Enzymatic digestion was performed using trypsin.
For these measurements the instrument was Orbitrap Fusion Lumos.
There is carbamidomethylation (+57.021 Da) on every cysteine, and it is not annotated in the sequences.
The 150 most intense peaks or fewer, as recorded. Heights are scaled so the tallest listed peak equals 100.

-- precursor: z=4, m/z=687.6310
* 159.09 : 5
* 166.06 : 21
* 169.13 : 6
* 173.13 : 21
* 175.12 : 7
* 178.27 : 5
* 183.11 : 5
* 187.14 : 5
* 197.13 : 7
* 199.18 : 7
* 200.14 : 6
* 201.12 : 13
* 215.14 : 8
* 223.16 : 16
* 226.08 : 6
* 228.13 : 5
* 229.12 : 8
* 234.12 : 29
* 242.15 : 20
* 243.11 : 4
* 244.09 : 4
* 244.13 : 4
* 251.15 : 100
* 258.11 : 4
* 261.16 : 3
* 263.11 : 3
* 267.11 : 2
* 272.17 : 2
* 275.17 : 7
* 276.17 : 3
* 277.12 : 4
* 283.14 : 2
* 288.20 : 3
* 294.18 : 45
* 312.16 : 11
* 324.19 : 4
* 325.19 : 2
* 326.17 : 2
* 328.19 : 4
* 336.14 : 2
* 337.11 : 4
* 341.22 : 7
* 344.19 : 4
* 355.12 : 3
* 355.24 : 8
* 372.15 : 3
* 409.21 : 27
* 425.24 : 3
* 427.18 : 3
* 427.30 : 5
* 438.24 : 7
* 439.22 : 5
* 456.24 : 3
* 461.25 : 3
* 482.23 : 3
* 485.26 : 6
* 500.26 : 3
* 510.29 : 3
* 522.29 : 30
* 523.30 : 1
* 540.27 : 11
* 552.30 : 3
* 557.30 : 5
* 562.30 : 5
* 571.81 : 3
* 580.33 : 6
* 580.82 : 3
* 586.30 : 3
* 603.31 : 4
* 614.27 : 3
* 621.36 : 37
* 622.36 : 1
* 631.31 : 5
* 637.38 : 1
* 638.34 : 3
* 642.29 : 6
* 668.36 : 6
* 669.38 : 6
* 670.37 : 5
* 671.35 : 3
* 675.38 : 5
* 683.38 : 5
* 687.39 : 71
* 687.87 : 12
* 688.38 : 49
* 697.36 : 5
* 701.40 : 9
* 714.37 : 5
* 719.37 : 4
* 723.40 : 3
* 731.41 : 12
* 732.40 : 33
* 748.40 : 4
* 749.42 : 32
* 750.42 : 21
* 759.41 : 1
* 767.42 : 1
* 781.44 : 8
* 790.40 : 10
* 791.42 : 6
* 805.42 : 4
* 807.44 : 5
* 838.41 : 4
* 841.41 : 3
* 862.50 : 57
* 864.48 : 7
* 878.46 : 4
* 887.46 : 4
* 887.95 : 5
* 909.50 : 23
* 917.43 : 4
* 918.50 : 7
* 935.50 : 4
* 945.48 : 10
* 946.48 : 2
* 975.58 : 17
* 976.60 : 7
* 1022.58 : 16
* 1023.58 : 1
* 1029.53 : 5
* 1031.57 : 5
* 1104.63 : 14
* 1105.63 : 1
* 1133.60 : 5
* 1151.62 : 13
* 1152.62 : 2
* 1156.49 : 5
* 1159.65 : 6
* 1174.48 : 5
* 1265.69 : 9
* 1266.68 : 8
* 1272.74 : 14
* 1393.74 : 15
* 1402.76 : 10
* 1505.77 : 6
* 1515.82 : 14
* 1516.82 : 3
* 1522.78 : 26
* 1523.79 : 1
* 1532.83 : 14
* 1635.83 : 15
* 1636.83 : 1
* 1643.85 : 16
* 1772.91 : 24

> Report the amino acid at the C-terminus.
The residue is lysine (K).

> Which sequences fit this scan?
LHPVDLDKLQIENQELLQVLDFK
Confidence: confident, 99%
Alternatives: none close

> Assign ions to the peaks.
- int(PV-CO), 169.13
- int(PV), 197.13
- int(QV-CO), 200.14
- int(DL-CO), 201.12
- a2, 223.16
- int(EN-H2O), 226.08
- int(QV), 228.13
- int(DL), 229.12
- int(LQ), 242.15
- int(NQ), 243.11
- int(EN), 244.09
- int(DK), 244.13
- b2, 251.15
- int(QE), 258.11
- y2-H2O, 276.17
- y2, 294.18
- int(PVD), 312.16
- int(VDL), 328.19
- int(LQV), 341.22
- int(LQI), 355.24
- int(ENQ), 372.15
- y3, 409.21
- int(PVDL), 425.24
- int(QVLD), 456.24
- y4, 522.29
- y4 iso1, 523.30
- int(PVDLD), 540.27
- b5, 562.30
- b10-NH3++, 571.81
- b10++, 580.33
- y5, 621.36
- y5 iso1, 622.36
- int(PVDLDK), 668.36
- b6, 675.38
- prec-NH3++++, 683.38
- b12++, 701.40
- y6-H2O, 731.41
- y6-NH3, 732.40
- y6, 749.42
- b7, 790.40
- y7, 862.50
- b15-NH3++, 878.46
- b8, 918.50
- y8, 975.58
- b9, 1031.57
- y9, 1104.63
- y9 iso1, 1105.63
- b10, 1159.65
- b11, 1272.74
- b13, 1515.82
- b13 iso1, 1516.82
- b14, 1643.85
- b15, 1772.91

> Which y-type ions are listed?
y2, y3, y4, y5, y6, y7, y8 and y9.

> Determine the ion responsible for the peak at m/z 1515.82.
m/z 1515.82 represents b13, namely the first 13 residues (LHPVDLDKLQIEN), charge 1+.